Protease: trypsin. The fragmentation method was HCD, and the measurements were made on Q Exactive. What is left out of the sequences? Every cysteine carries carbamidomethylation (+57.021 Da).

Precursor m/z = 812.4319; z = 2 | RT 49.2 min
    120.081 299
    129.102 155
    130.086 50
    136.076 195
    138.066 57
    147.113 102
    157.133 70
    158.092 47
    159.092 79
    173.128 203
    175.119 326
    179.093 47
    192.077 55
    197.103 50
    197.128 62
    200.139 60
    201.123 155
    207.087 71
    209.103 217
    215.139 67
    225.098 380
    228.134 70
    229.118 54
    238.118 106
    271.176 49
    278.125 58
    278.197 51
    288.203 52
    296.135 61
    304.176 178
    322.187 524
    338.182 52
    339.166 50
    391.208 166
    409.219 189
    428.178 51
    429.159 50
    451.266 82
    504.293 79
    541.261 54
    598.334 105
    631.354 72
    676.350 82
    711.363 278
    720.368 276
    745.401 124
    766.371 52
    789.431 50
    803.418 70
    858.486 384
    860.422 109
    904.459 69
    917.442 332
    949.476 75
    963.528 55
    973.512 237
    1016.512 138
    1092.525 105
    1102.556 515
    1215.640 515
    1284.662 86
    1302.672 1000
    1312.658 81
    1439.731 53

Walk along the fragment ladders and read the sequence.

With a charge of 2+, the precursor at m/z 812.4319 amounts to 1622.849 Da as a neutral molecule.

Starting from water plus a proton (19.018), the y series reads from the C-terminus:
y1 175.119: +156.101 = R
y2 288.203: +113.084 = L/I
y3 451.266: +163.063 = Y
y4 598.334: +147.068 = F
y5 745.401: +147.067 = F
y6 858.486: +113.085 = L/I
y7 973.512: +115.026 = D
y8 1102.556: +129.044 = E
y9 1215.640: +113.084 = L/I
y10 1302.672: +87.032 = S
y11 1439.731: +137.059 = H
From the final y ion to the whole peptide (MH+): 184.13 = possibly A + L/I (order not shown)

b fragments, read from the N-terminus, starting with one proton (1.007):
b? 322.187: +321.180 = a gap (residues unknown)
b? 409.219: +87.032 = S
b? 766.371: +357.152 = a gap (residues unknown)

These singly charged ions give only part of the sequence: [184.13 Da]HSLEDLFFYLR. L = Leu or Ile.

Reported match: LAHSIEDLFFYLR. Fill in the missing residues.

184.13: LA, 184.121 by calculation
The whole peptide comes to 1622.846 Da, against 1622.849 measured.

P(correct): 99%
Assigned peaks: 175.119: y1; 288.203: y2; 451.266: y3; 598.334: y4; 745.401: y5; 858.486: y6; 973.512: y7; 1102.556: y8; 1215.640: y9; 1302.672: y10; 1439.731: y11; 720.368: y11^2; 322.187: b3; 409.219: b4; 766.371: b7; 158.092: y1-NH3; 271.176: y2-NH3; 1284.662: y10-H2O; 711.363: y11-H2O^2; 304.176: b3-H2O; 391.208: b4-H2O; 504.293: b5-H2O; 157.133: a2; 803.418: precursor-H2O^2; 173.128: int(SI-CO); 197.103: int(HS-CO); 201.123: int(SI); 207.087: int(HS-H2O); 209.103: int(AH); 225.098: int(HS); 229.118: int(DL); 278.125: int(AHS-H2O); 296.135: int(AHS); 338.182: int(HSI); 120.081: imm. F; 136.076: imm. Y